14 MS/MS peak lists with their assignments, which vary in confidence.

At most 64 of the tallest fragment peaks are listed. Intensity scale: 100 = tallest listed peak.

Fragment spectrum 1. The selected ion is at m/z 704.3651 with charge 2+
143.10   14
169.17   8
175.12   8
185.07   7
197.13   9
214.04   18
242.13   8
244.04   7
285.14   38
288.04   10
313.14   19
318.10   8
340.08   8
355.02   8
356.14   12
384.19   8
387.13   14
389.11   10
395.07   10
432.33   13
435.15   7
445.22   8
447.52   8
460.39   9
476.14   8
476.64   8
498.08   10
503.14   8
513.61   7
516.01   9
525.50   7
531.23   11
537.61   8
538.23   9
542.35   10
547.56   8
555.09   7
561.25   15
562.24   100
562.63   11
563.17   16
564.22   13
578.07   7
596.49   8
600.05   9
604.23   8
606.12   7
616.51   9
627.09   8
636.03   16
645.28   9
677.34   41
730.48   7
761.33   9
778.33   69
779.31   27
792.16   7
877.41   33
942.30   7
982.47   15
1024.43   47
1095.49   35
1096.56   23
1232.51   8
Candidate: AAAVAFVTN(deam)TASQR (70%) or AAAVAFVTNTASQ(deam)R (30%)
Annotated peaks for the first candidate:
y1+: 175.12
y5+: 562.24
y6+: 677.34
y7+: 778.33
y8+: 877.41
y9+: 1024.43
y10+: 1095.49
b2+: 143.10
b3+: 214.04
b4+: 313.14
b5+: 384.19
b6+: 531.23
y7-NH3+: 761.33
a5+: 356.14
y2-H2O+ or a4+: 285.14
y7+ isotope: 779.31
y10+ isotope: 1096.56

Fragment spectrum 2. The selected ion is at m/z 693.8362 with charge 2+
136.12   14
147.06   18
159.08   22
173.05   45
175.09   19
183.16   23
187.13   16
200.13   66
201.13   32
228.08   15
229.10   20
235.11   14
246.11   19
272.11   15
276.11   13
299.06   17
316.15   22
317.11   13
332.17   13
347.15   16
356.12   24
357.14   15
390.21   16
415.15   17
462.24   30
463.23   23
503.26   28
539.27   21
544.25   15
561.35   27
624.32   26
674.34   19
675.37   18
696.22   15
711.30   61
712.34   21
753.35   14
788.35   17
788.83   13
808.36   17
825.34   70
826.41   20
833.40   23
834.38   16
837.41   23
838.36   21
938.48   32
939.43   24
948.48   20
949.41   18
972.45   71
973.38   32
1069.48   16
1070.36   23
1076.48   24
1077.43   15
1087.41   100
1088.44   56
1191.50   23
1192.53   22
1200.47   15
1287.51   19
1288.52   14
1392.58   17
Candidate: GDGSMTYLVSEVK via the M+1 peak (99%)
Annotated peaks:
y1+: 147.06
y2+: 246.11
y4+: 462.24
y5+: 561.35
y6+: 674.34
y7+: 837.41
y8+: 938.48
y9+: 1069.48
b2+: 173.05
b4+: 317.11
b8+: 825.34
y2-H2O+: 228.08
y2-NH3+: 229.10
y5-NH3+: 544.25
b4-H2O+: 299.06
imm(Y): 136.12
b8+ isotope: 826.41
y8+ isotope: 939.43

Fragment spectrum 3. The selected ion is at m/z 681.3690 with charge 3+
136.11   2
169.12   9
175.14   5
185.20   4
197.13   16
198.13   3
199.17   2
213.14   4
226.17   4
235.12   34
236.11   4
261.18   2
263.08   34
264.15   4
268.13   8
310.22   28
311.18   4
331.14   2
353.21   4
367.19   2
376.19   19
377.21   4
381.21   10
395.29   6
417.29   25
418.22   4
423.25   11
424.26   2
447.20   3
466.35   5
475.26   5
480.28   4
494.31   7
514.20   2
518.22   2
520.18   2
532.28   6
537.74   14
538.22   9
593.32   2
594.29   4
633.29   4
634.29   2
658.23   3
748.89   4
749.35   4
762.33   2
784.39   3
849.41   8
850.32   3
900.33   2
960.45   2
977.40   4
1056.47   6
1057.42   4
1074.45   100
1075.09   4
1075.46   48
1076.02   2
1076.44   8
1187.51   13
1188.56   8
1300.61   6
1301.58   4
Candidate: DFLVAPVLLPQSETN(deam)GGKR (95%)
Annotated peaks:
y1+: 175.14
y4+: 417.29
y5+: 532.28
y6+: 633.29
y7+: 762.33
y8+: 849.41
y9+: 977.40
y10+: 1074.45
y10++: 537.74
y11+: 1187.51
y12+: 1300.61
y14++: 748.89
y15++: 784.39
b2+: 263.08
b3+: 376.19
b4+: 475.26
y9-NH3+: 960.45
y9-H2O++: 480.28
y10-H2O+: 1056.47
a2+: 235.12
b3+ isotope: 377.21
y4+ isotope: 418.22
y6+ isotope: 634.29
y8+ isotope: 850.32
y10-H2O+ isotope: 1057.42
y11+ isotope: 1188.56
y12+ isotope: 1301.58

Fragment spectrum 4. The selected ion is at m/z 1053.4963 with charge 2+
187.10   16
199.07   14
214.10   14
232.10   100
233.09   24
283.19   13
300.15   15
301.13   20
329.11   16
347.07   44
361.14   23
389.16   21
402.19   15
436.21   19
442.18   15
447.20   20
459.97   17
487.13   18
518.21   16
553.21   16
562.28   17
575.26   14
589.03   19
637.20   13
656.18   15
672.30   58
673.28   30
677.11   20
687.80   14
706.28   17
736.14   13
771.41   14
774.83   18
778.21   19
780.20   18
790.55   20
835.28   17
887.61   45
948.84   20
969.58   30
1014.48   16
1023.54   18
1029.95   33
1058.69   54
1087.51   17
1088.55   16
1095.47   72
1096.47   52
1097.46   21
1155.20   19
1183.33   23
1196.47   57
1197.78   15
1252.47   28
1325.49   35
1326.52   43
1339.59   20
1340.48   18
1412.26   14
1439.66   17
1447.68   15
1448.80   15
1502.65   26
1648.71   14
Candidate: VNSYGFIETPYYPVEN(deam)GR (98%)
Annotated peaks:
y2+: 232.10
y3+: 347.07
y5+: 575.26
y6+: 672.30
y7+: 835.28
y9+: 1095.47
y10+: 1196.47
y11+: 1325.49
b2+: 214.10
b3+: 301.13
y3-H2O+: 329.11
b3-H2O+: 283.19
b4-NH3+: 447.20
a4+: 436.21
y6+ isotope: 673.28
y9+ isotope: 1096.47

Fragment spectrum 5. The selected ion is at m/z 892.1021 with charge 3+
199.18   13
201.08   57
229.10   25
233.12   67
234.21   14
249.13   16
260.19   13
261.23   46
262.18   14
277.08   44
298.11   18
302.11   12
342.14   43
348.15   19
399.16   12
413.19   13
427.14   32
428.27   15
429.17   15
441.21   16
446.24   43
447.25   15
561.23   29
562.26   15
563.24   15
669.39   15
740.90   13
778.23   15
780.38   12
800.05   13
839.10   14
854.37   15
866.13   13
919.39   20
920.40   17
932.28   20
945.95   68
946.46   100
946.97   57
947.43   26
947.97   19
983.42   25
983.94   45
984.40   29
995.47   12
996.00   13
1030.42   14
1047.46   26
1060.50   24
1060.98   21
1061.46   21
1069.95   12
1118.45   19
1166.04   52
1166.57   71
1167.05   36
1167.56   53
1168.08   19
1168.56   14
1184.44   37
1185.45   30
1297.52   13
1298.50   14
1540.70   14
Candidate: FLFEATPEAELEIHQTQEN(deam)GEIK (90%)
Annotated peaks:
y2+: 260.19
y4+: 446.24
y5+: 561.23
y8+: 919.39
y9+: 1047.46
y10+: 1184.44
y11+: 1297.52
y17++: 983.42
y19++: 1069.95
b2+: 261.23
y9-NH3+: 1030.42
y19-H2O++: 1060.50
a2+: 233.12
b17-NH3++ or b17-H2O++: 984.40
y4+ isotope: 447.25
y10+ isotope: 1185.45

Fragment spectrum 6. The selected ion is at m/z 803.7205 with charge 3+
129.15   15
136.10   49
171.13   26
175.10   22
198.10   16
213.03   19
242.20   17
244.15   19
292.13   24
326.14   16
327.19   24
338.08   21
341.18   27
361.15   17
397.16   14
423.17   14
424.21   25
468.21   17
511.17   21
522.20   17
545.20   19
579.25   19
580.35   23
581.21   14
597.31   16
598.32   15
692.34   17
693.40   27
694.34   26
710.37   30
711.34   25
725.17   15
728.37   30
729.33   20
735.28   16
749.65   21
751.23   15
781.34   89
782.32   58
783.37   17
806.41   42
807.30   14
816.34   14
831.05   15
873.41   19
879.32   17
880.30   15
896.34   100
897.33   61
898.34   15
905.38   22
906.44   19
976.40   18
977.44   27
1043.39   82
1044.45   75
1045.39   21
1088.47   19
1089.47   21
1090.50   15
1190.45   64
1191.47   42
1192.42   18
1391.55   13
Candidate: QIAQSSLYQSLFFN(deam)SNNQYR (85%) or QIAQSSLYQSLFFNSN(deam)NQYR (5%)
Annotated peaks for the first candidate:
y1+: 175.10
y2+: 338.08
y4+: 580.35
y5+: 694.34
y6+: 781.34
y7+: 896.34
y8+: 1043.39
y8++: 522.20
y9+: 1190.45
b2+: 242.20
b7+: 728.37
y7-NH3+: 879.32
b4-H2O+: 423.17
b4-NH3+: 424.21
b5-NH3+: 511.17
b6-H2O+: 597.31
b7-H2O+: 710.37
b8-H2O+: 873.41
b10-NH3+: 1089.47
imm(Y): 136.10
y6+ isotope: 782.32
y7+ isotope: 897.33
b10-NH3+ isotope: 1090.50
y9+ isotope: 1191.47

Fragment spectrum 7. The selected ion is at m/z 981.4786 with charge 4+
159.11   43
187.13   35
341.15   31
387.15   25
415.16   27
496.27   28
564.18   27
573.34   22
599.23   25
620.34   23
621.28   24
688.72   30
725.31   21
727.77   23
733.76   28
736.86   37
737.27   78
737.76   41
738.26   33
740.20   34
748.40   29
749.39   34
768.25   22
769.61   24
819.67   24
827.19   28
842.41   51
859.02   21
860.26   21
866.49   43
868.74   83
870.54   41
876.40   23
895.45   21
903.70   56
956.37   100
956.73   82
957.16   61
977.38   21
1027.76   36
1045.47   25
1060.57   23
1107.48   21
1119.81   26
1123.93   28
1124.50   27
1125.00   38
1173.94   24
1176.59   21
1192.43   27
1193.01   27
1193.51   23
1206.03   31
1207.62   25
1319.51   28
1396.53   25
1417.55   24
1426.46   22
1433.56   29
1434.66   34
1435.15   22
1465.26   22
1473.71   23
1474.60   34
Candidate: EAWLDQVTIPATNVHPMETGSGDPEADALKHDAHLR via the M+1 peak (90%)
Annotated peaks:
y4+: 496.27
y6+: 748.40
y7+: 876.40
y9+: 1060.57
y13++: 736.86
y21++: 1123.93
y22++: 1192.43
y27++: 1433.56
y27+++: 956.37
y29+++: 1027.76
b3+: 387.15
b7+: 842.41
b6-H2O+: 725.31
b11-NH3+: 1207.62
y24+++ or y16++: 866.49
imm(W): 159.11

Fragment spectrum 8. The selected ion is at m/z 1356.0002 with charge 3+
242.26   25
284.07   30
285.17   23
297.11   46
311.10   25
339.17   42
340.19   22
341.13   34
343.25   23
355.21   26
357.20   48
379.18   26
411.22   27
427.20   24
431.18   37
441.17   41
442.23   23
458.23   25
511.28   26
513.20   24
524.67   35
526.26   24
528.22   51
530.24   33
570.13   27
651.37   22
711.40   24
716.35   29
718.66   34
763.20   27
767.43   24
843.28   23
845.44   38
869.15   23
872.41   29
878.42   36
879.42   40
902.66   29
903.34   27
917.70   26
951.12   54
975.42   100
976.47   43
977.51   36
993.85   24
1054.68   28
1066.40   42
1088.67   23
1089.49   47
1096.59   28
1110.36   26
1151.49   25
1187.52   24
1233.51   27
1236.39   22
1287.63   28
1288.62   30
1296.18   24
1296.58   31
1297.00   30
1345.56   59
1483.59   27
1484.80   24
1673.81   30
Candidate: QVEFYNPAFDVTPAELITGIM(ox)TEHGTVLPGELEQFR via the M+1 peak (55%) or QVEFYN(deam)PAFDVTPAELITGIM(ox)TEHGTVLPGELEQFR (25%)
Annotated peaks for the first candidate:
y6++: 411.22
y7+: 878.42
y8+: 975.42
y9+: 1088.67
y10+: 1187.52
y11+: 1288.62
y12+: 1345.56
y19++: 1066.40
b3+: 357.20
b9+: 1096.59
b3-H2O+: 339.17
y8+ isotope: 976.47

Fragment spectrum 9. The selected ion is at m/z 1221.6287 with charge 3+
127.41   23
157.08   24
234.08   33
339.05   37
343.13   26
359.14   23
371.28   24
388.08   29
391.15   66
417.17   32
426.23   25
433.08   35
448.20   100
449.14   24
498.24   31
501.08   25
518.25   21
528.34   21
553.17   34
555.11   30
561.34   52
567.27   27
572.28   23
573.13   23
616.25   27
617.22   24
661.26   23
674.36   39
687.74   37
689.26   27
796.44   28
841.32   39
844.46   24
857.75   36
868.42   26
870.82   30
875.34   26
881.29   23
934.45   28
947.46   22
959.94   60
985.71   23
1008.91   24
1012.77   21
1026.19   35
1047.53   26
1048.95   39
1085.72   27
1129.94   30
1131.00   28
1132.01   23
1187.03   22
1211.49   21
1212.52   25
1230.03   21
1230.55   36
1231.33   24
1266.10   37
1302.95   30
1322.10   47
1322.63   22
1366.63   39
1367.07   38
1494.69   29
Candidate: NFNGIMGVVSLASLPEDLRDTIN(deam)SANSGDILGPFK (40%) or NFNGIMGVVSLASLPEDLRDTINSANSGDILGPFK via the M+1 peak (35%) or NFNGIMGVVSLASLPEDLRDTINSAN(deam)SGDILGPFK (10%)
Annotated peaks for the first candidate:
y3+: 391.15
y4+: 448.20
y5+: 561.34
y6+: 674.36
y10+: 1047.53
y13++: 661.26
y18++: 959.94
y22++: 1187.03
y23++: 1230.55
y24++: 1266.10
y24+++: 844.46
y25++: 1322.63
y26++: 1366.63
b4+: 433.08
b8++: 417.17
b23++: 1230.03
a2+: 234.08
a5+: 518.25
y19-NH3++ or y19-H2O++: 1008.91
y4+ isotope: 449.14

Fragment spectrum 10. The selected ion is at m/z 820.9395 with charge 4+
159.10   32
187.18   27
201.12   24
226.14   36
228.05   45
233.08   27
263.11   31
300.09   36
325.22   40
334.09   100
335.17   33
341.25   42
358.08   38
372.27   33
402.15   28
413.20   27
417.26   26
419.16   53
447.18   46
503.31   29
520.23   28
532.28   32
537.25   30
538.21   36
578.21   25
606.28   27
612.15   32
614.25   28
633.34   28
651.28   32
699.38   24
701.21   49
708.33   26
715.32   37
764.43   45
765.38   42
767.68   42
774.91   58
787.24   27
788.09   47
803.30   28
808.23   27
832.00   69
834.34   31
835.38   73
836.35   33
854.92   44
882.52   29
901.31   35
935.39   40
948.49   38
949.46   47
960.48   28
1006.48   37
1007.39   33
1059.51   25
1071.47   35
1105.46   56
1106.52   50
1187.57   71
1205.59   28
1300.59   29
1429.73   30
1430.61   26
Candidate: FDAILPPAQGSILAIGASQPQVVATDDGMIGVK via the M+1 peak (90%)
Annotated peaks:
y8+: 834.34
y9+: 935.39
y10+: 1006.48
y11+: 1105.46
y14+: 1429.73
y14++: 715.32
b2+: 263.11
b3+: 334.09
b4+: 447.18
b8++: 413.20
y11+ isotope: 1106.52
y14+ isotope: 1430.61

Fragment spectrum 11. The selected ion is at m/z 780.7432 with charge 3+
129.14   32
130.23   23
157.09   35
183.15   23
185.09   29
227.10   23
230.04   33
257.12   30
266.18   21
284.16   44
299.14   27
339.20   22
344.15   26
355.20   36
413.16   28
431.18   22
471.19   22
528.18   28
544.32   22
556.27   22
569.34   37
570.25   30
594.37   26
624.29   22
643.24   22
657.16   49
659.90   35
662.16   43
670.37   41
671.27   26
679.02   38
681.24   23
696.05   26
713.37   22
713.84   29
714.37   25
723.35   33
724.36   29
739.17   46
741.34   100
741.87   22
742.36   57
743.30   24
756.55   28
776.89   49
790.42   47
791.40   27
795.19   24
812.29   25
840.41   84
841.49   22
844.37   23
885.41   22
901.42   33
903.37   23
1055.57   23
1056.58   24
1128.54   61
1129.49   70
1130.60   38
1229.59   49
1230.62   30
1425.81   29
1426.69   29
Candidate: GVVNTTQQSPVSSSQVATTIAHK (99%)
Annotated peaks:
y2+: 284.16
y3+: 355.20
y5+: 569.34
y6+: 670.37
y7+: 741.34
y8+: 840.41
y10+: 1055.57
y12+: 1229.59
y14+: 1425.81
y14++: 713.84
y17++: 885.41
y18+++: 624.29
y20+++: 696.05
b2+: 157.09
b5+: 471.19
b11++: 556.27
b13++: 643.24
y2-H2O+: 266.18
b15-H2O++: 741.87
a6+: 544.32
a2+ or y1-H2O+: 129.14
y8+ isotope: 841.49
y12+ isotope: 1230.62
y14+ isotope: 1426.69

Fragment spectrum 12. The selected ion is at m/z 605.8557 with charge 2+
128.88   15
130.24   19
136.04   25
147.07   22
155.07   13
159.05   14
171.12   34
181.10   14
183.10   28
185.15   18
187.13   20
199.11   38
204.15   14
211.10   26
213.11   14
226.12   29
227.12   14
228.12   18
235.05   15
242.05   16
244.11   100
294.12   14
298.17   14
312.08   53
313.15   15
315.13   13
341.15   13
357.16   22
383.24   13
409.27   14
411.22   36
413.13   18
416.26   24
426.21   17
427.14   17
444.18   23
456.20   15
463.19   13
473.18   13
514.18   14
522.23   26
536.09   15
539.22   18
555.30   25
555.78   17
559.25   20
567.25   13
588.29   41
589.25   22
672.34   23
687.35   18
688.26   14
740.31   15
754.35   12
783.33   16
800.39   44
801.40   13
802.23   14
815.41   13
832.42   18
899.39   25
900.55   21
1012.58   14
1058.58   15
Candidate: TPLVQLN(deam)SIPK (99%)
Annotated peaks:
y1+: 147.07
y2+: 244.11
y3+: 357.16
y4+: 444.18
y5+: 559.25
y6+: 672.34
y7+: 800.39
y8+: 899.39
y9+: 1012.58
y10++: 555.30
b2+: 199.11
b3+: 312.08
b4+: 411.22
b5+: 539.22
y2-H2O+: 226.12
y4-H2O+: 426.21
y7-NH3+: 783.33
b2-H2O+: 181.10
b3-H2O+: 294.12
b5-NH3+: 522.23
a2+: 171.12
a4+: 383.24
y7+ isotope: 801.40

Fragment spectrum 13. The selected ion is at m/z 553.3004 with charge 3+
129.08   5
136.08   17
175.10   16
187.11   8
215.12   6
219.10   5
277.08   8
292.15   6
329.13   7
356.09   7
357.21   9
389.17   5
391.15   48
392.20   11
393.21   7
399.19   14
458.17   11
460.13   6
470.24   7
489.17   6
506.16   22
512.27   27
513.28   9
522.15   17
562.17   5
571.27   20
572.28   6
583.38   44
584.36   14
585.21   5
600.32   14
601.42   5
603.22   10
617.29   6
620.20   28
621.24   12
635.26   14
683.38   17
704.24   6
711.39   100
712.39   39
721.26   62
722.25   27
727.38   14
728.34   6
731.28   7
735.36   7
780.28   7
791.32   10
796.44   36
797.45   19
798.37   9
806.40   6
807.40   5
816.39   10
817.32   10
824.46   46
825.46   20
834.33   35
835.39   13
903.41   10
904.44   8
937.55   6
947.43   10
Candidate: RLEIAQILTNN(deam)SER (95%)
Annotated peaks:
y1+: 175.10
y3+: 391.15
y4+: 506.16
y5+: 620.20
y6+: 721.26
y7+: 834.33
y8+: 947.43
b2++: 136.08
b3+: 399.19
b4+: 512.27
b5+: 583.38
b5++: 292.15
b6+: 711.39
b6++: 356.09
b7+: 824.46
b8+: 937.55
y4-NH3+: 489.17
y5-NH3+: 603.22
y6-NH3+: 704.24
b7-H2O+: 806.40
a1+: 129.08
a6+: 683.38
y3+ isotope: 392.20
b4+ isotope: 513.28
b5+ isotope: 584.36
y5+ isotope: 621.24
b6+ isotope: 712.39
y6+ isotope: 722.25
b7+ isotope: 825.46
y7+ isotope: 835.39

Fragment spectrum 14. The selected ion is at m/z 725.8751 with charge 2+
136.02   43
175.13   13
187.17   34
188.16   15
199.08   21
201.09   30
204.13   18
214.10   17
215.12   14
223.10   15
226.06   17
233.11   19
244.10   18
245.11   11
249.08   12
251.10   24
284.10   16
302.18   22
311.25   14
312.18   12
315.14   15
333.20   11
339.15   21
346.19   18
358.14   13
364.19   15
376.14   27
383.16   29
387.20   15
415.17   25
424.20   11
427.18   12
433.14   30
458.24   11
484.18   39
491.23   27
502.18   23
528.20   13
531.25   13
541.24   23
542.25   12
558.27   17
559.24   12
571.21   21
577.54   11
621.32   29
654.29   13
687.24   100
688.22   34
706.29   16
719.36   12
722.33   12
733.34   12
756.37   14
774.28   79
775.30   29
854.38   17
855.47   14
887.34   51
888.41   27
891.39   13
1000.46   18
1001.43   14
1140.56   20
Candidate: YSLSILSPVDGN(deam)GK (98%)
Annotated peaks:
y2+: 204.13
y4+: 376.14
y5+: 491.23
y7+: 687.24
y8+: 774.28
y9+: 887.34
y10+: 1000.46
b2+: 251.10
b3+: 364.19
y4-H2O+: 358.14
b2-H2O+: 233.11
b3-H2O+: 346.19
b4-H2O+: 433.14
a2+: 223.10
y7+ isotope: 688.22
y8+ isotope: 775.30
y9+ isotope: 888.41
y10+ isotope: 1001.43

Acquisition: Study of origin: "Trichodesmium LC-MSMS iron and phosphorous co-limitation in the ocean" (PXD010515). The biological source of the sample is Trichodesmium erythraeum IMS101. Sample conditions: strain: IMS101. The peptides result from digestion with trypsin. Data acquired on Orbitrap Fusion. Fragment tolerance: 0.5 m/z.